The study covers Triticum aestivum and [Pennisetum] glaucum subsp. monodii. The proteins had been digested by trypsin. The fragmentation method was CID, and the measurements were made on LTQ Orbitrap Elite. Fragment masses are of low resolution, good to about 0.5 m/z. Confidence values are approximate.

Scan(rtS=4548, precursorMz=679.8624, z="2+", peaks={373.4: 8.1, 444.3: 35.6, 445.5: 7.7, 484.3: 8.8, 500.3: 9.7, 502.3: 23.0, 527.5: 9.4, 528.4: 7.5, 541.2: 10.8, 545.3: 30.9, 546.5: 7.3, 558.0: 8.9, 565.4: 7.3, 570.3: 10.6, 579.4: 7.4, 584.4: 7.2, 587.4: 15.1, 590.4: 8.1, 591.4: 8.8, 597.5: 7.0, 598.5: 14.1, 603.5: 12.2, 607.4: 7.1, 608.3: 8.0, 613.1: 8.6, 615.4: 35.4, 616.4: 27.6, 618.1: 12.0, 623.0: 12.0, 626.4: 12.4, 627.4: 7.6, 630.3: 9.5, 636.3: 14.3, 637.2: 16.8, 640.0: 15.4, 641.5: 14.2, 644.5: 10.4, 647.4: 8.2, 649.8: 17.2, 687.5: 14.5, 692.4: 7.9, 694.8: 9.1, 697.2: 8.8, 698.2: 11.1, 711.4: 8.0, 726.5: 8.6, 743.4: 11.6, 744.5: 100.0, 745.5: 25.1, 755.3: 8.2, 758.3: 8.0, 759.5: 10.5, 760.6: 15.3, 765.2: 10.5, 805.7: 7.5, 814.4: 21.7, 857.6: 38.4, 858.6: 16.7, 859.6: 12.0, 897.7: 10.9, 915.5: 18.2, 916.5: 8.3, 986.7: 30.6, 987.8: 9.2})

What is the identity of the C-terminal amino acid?
Lysine [K].

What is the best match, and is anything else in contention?
DSGIEIGAATPISK (prob. 99%)

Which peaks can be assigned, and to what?
444.3 = y4, 445.5 = y4+i, 484.3 = b5-H2O, 502.3 = b5, 545.3 = y5, 546.5 = y5+i, 587.4 = a6, 597.5 = b6-H2O, 598.5 = y6-H2O, 615.4 = b6, 616.4 = y6, 687.5 = y7, 726.5 = y8-H2O, 743.4 = b8, 744.5 = y8, 745.5 = y8+i, 814.4 = b9, 857.6 = y9, 858.6 = y9+i, 915.5 = b10, 916.5 = b10+i, 986.7 = y10, 987.8 = y10+i

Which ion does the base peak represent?
m/z 744.5 is identified as y8, representing the last 8 residues (GAATPISK), charge 1+.